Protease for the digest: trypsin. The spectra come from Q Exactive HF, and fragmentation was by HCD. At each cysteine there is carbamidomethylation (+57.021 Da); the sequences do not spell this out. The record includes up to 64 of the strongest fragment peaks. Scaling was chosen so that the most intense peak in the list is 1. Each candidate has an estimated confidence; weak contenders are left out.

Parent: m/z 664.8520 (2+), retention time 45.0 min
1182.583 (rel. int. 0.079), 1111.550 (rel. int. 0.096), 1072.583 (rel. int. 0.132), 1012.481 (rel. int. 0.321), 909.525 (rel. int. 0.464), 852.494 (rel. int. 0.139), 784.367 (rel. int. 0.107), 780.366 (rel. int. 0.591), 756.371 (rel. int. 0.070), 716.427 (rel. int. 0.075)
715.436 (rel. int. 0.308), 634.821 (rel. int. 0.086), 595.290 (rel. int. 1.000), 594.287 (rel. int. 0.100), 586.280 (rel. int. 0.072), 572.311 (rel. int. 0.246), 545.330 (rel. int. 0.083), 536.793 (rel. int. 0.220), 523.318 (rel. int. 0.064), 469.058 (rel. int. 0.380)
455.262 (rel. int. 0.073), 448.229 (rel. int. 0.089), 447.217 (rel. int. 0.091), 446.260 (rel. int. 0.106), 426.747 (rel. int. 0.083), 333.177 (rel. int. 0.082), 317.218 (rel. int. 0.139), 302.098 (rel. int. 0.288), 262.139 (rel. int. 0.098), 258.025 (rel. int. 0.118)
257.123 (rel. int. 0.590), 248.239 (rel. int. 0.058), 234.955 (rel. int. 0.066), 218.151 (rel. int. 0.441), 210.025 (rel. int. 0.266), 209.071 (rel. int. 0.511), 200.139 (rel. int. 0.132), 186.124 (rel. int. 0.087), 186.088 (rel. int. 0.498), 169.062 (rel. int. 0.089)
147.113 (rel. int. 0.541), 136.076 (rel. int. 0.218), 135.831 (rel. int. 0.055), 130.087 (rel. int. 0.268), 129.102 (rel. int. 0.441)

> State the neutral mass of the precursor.
Result 1327.689 Da; calc: (m/z − 1.00728) × 2.

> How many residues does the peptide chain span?
Length: 13 residues.

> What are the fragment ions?
129.10 y1-H2O, 130.09 y1-NH3, 136.08 Y immonium, 147.11 y1, 169.06 b2-NH3, 186.09 b2, 200.14 y2-H2O, 218.15 y2, 257.12 b3, 317.22 y3, 426.75 y8(2+), 446.26 y4, 455.26 y9(2+), 536.79 y10(2+), 545.33 y5, 572.31 y11(2+), 715.44 y7, 784.37 b8, 852.49 y8, 909.53 y9, 1012.48 b10, 1072.58 y10, 1111.55 b11, 1182.58 b12

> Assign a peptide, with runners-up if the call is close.
ANAYGHGIVEVAK (firm, 99%)